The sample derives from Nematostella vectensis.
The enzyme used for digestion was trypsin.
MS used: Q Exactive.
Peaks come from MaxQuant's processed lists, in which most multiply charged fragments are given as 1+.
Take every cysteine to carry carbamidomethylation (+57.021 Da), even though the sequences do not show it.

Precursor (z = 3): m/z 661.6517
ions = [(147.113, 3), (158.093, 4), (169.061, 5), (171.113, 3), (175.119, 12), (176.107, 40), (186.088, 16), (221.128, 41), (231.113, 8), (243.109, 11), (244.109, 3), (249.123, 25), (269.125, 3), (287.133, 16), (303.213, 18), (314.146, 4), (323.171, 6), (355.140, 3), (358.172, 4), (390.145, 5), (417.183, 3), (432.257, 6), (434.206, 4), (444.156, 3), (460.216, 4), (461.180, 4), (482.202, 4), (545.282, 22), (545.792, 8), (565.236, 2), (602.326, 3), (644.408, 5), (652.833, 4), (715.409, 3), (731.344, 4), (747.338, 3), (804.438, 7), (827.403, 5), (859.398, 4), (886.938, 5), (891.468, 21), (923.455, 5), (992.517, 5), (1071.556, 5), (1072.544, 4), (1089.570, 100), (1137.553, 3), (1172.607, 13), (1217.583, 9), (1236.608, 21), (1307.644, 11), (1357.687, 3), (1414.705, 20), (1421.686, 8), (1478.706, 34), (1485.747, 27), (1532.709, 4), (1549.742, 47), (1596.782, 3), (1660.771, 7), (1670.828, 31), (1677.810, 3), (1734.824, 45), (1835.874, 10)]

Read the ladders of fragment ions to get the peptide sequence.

The precursor's neutral mass is 1981.933 Da, given m/z 661.6517 and charge 3+.

y series, C-terminal residue first, counted from water plus a proton (19.018):
y1 175.119: +156.101 = R
y2 303.213: +128.094 = K
y3 432.257: +129.044 = E
y5 644.408: +212.151 = maybe L/I + V; order not shown
y6 804.438: +160.030 = C(+57.02)
y7 891.468: +87.030 = S
y8 992.517: +101.049 = T
y9 1089.570: +97.053 = P
y10 1236.608: +147.038 = M(+15.99)
y11 1307.644: +71.036 = A
y12 1421.686: +114.042 = N
y13 1478.706: +57.020 = G
y14 1549.742: +71.036 = A
y15 1677.810: +128.068 = Q
y16 1734.824: +57.014 = G
y17 1835.874: +101.050 = T
Going from the last y ion to the whole peptide (MH+): 147.07 = F

The b ions, taken from the N-terminus, build up from a proton (1.007):
b2 249.123: +248.116 = maybe F + T; order not shown
b4 434.206: +185.083 = maybe A + N, or G + Q; order not shown
b? 747.338: +313.132 = an unread stretch

That gives FTGQAGNAM[Oxidation]PTSC<212.151>EKR; these steps do not settle the rest.

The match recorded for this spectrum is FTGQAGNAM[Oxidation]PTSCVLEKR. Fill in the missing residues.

- VL: calculated 212.152, observed 212.151
The whole peptide comes to 1981.935 Da, against 1981.933 measured.

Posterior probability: 99%
Fragment annotation: 175.12 (y1) | 303.21 (y2) | 432.26 (y3) | 644.41 (y5) | 804.44 (y6) | 891.47 (y7) | 992.52 (y8) | 1089.57 (y9) | 1236.61 (y10) | 1307.64 (y11) | 1421.69 (y12) | 1478.71 (y13) | 1549.74 (y14) | 1677.81 (y15) | 1734.82 (y16) | 1835.87 (y17) | 249.12 (b2) | 434.21 (b4) | 747.34 (b8) | 158.09 (y1-NH3) | 1071.56 (y9-H2O) | 1072.54 (y9-NH3) | 1172.61 (y10-CH4SO) | 1357.69 (y12-CH4SO) | 1414.71 (y13-CH4SO) | 731.34 (y13-NH3²⁺) | 1485.75 (y14-CH4SO) | 1532.71 (y14-NH3) | 1660.77 (y15-NH3) | 1670.83 (y16-CH4SO) | 859.40 (y16-NH3²⁺) | 231.11 (b2-H2O) | 221.13 (a2) | 186.09 (internal-GQ) | 243.11 (internal-AGN) | 269.13 (internal-TGQ-H2O) | 287.13 (internal-TGQ) | 314.15 (internal-GQAG) | 358.17 (internal-TGQA) | 390.15 (internal-GNAM[Oxidation]) | 417.18 (internal-AM[Oxidation]PT)